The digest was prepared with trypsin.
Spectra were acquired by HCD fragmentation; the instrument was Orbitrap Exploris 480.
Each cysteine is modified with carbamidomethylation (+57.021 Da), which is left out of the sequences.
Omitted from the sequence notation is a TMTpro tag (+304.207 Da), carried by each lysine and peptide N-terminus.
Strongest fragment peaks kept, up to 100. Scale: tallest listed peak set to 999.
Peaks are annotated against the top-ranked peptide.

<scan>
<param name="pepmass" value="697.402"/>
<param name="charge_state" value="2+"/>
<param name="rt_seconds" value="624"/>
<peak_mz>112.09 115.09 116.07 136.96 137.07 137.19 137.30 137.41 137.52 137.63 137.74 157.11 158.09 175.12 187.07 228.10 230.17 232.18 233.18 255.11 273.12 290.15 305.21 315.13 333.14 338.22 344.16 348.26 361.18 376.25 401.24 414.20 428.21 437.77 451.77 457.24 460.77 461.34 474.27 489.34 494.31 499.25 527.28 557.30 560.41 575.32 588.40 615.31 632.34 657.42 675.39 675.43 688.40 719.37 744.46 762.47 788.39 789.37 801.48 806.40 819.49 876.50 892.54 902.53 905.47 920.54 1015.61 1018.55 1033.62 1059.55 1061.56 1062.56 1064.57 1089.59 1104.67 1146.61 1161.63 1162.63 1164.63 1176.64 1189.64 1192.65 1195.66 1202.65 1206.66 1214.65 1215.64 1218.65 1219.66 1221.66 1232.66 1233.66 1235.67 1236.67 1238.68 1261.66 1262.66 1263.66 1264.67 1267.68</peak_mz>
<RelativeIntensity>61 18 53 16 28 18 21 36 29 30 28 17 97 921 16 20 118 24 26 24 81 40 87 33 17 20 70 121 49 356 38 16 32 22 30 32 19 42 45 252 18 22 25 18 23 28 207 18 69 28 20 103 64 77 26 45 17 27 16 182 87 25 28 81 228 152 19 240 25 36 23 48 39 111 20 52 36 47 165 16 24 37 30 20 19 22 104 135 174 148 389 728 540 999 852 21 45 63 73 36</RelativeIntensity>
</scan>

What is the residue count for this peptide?
11 residues long.

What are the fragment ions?
112.09 [immonium R-NH3] | 157.11 [y1-H2O] | 158.09 [y1-NH3] | 175.12 [y1] | 187.07 [int(AD)] | 273.12 [y2-NH3] | 290.15 [y2] | 305.21 [cleaved tag] | 333.14 [int(SSGT)] | 344.16 [y3-NH3] | 348.26 [a1] | 361.18 [y3] | 376.25 [b1] | 457.24 [y4-NH3] | 461.34 [a2] | 474.27 [y4] | 489.34 [b2] | 557.30 [y5-H2O] | 560.41 [a3] | 575.32 [y5] | 588.40 [b3] | 615.31 [y6-NH3] | 632.34 [y6] | 657.42 [b4-H2O] | 675.43 [b4] | 688.40 [precursor-H2O^2] | 719.37 [y7] | 744.46 [b5-H2O] | 762.47 [b5] | 788.39 [y8-H2O] | 789.37 [y8-NH3] | 801.48 [b6-H2O] | 806.40 [y8] | 819.49 [b6] | 892.54 [a7] | 902.53 [b7-H2O] | 905.47 [y9] | 920.54 [b7] | 1015.61 [b8-H2O] | 1018.55 [y10] | 1033.62 [b8] | 1104.67 [b9]

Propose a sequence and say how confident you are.
* AIVSSGTLADR (0.99)

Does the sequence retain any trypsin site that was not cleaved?
Zero.

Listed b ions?
b1, b2, b3, b4, b5, b6, b7, b8 and b9.